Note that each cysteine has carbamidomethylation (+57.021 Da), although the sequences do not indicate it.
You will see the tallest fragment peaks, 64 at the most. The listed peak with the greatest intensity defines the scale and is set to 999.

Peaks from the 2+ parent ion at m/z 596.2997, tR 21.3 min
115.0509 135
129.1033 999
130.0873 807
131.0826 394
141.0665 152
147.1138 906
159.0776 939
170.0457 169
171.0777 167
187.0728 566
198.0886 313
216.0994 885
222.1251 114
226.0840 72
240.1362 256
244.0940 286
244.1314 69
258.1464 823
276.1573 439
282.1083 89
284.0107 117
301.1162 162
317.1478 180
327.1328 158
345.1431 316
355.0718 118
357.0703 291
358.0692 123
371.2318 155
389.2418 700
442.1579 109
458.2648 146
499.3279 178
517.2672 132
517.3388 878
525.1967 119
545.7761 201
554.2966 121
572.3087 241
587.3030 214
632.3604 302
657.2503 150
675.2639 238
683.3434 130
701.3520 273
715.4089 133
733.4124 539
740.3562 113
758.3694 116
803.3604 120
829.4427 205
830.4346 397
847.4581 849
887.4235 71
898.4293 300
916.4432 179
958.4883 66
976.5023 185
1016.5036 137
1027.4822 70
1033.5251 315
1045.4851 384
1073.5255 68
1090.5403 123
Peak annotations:
147.1138 → y1 +K
276.1573 → y2 +E
389.2418 → y3 +L
517.3388 → y4 +K
632.3604 → y5 +D
733.4124 → y6 +T
847.4581 → y7 +N
976.5023 → y8 +E
1033.5251 → y9 +G
517.2672 → y9++
1090.5403 → y10 +G
545.7761 → y10++
159.0776 → b2 +TG
216.0994 → b3 +G
345.1431 → b4 +E
675.2639 → b7 +NTD
803.3604 → b8 +K
916.4432 → b9 +L
1045.4851 → b10 +E
129.1033 → y1-H2O
130.0873 → y1-NH3
258.1464 → y2-H2O
371.2318 → y3-H2O
499.3279 → y4-H2O
715.4089 → y6-H2O
829.4427 → y7-H2O
830.4346 → y7-NH3
958.4883 → y8-H2O
1016.5036 → y9-NH3
1073.5255 → y10-NH3
141.0665 → b2-H2O
198.0886 → b3-H2O
327.1328 → b4-H2O
442.1579 → b5-NH3
657.2503 → b7-H2O
898.4293 → b9-H2O
1027.4822 → b10-H2O
131.0826 → a2
317.1478 → a4
115.0509 → internal-GG
187.0728 → internal-GE
226.0840 → internal-EN-H2O
244.0940 → internal-EN
244.1314 → internal-DK
301.1162 → internal-GEN
458.2648 → internal-TDKL
Assignment: TGGENTDKLEK
P(correct): 99%
Modified residues: none | Formula: C48H82N14O21 | Calculated mass: 1190.5779 Da | Mass error: +5.8 ppm | Explained intensity: 85% | Protein's organism: Homo sapiens | Observed mass: 1190.585 Da | Order not fixed by the main ion series: none

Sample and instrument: The sample originates from Homo sapiens. Proteolysis: trypsin. The experiment used HCD for fragmentation.